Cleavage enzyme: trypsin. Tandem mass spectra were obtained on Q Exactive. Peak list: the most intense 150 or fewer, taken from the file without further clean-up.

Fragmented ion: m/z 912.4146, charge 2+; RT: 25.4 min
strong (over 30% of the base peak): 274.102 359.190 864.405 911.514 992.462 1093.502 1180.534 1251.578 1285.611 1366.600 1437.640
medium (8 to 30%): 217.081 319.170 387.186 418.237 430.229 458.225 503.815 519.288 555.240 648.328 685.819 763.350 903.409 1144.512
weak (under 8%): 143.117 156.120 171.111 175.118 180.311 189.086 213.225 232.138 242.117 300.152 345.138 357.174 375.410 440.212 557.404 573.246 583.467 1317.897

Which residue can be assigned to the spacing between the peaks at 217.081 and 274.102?
The observed gap, 57.021, agrees with the residue mass of glycine (G), 57.021.

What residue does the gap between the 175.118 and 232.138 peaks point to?
They sit 57.020 apart, and that matches glycine (G) (residue mass 57.021).

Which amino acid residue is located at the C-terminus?
Arginine, i.e. R.

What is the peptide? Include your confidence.
1. SEGLADASTQTDETVSGR, 99%

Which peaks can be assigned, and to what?
- y1, 175.118
- y2, 232.138
- y3, 319.170
- y4, 418.237
- y5, 519.288
- y6, 648.328
- y7, 763.350
- y8, 864.405
- y9, 992.462
- y10, 1093.502
- y11, 1180.534
- y12, 1251.578
- y13, 1366.600
- y14, 1437.640
- b2, 217.081
- b3, 274.102
- b4, 387.186
- b5, 458.225
- b6, 573.246
- b5-H2O, 440.212
- b6-H2O, 555.240
- a2, 189.086
- a4, 359.190
- a5, 430.229
- p-H2O^2, 903.409
- int GL-CO, 143.117
- int GL, 171.111
- int EGL, 300.152
- int QTD, 345.138
- int GLAD, 357.174